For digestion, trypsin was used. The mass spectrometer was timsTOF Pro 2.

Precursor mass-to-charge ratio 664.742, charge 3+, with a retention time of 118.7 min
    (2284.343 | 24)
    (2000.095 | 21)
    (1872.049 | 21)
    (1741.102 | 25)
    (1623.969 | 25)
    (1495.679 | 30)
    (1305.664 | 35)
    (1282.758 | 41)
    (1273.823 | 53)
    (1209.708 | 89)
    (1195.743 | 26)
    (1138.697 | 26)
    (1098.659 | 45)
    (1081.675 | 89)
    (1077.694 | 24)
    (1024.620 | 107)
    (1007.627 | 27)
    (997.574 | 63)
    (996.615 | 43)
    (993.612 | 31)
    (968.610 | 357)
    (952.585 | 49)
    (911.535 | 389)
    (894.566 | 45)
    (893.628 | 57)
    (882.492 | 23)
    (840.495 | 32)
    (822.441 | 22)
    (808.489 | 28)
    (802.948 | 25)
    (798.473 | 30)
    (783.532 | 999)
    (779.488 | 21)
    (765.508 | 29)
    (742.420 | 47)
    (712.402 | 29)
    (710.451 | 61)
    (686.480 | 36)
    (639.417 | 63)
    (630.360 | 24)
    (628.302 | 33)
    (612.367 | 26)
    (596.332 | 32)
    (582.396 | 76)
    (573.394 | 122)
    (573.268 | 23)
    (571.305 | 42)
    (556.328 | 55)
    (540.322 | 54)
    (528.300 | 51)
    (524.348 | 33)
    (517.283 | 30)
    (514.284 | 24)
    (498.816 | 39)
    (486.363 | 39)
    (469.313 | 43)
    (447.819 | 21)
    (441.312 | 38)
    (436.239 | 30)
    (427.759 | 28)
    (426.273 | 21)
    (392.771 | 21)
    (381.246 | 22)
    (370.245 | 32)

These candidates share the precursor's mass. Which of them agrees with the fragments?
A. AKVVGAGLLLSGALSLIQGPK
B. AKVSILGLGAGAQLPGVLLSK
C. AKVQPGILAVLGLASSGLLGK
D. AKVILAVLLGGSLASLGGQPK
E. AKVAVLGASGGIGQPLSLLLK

E, which is AKVAVLGASGGIGQPLSLLLK.

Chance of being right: 0.99
Peak assignments: b4 at 370.25 | b10^2 at 427.76 | b5 at 469.31 | y4 at 486.36 | y5 at 573.39 | b6 at 582.40 | b7 at 639.42 | y6 at 686.48 | b8 at 710.45 | y7-H2O at 765.51 | b9-H2O at 779.49 | y7 at 783.53 | y8-NH3 at 894.57 | b11 at 911.54 | y20-NH3^2 at 952.59 | y9 at 968.61 | precursor^2 at 996.62 | b12 at 1024.62 | y11 at 1138.70 | y12 at 1195.74 | b14 at 1209.71 | y13 at 1282.76